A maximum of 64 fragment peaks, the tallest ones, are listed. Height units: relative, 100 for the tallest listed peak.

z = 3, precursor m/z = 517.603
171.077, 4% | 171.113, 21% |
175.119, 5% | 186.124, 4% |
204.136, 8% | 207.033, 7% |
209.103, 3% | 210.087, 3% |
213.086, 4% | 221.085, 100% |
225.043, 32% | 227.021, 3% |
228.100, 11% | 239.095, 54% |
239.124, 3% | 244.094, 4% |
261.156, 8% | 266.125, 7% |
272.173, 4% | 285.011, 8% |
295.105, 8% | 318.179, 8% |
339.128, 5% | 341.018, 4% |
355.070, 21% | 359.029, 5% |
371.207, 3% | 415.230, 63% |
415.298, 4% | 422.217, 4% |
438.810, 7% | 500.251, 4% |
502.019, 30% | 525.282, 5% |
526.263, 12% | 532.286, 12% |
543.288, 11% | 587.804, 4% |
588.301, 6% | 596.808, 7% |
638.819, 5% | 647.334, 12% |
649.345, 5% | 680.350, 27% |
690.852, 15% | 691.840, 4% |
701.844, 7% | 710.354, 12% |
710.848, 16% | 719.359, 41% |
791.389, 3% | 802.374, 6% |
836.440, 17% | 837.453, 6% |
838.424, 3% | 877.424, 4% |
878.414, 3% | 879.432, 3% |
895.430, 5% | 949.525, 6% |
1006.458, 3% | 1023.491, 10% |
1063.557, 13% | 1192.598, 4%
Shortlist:
1. IGSTENLK[+27.9949]HQPGGGK (90%)
Calculated mass: 1549.7849 Da | Share of listed intensity explained: 47% | From protein: Microtubule-associated protein tau (MAPT, P10636) | Order not shown by the fragments: G14-K15
Annotated peaks:
204.136	y2
261.156	y3
318.179	y4
415.230	y5
543.288	y6
680.350	y7
836.440	y8
949.525	y9
1063.557	y10
532.286	y10++
1192.598	y11
596.808	y11++
647.334	y12++
690.852	y13++
719.359	y14++
171.113	b2
186.124	y2-H2O
526.263	y6-NH3
587.804	y11-H2O++
588.301	y11-NH3++
638.819	y12-NH3++
710.354	y14-H2O++
710.848	y14-NH3++
244.094	int(EN)
266.125	int(HQ)
422.217	int(K[+27.9949]HQ)

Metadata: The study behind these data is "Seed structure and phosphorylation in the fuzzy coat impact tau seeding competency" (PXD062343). The sample comes from Homo sapiens. Proteolytic enzyme: trypsin. The measurements used Orbitrap Exploris 480 as the mass spectrometer and HCD for fragmentation.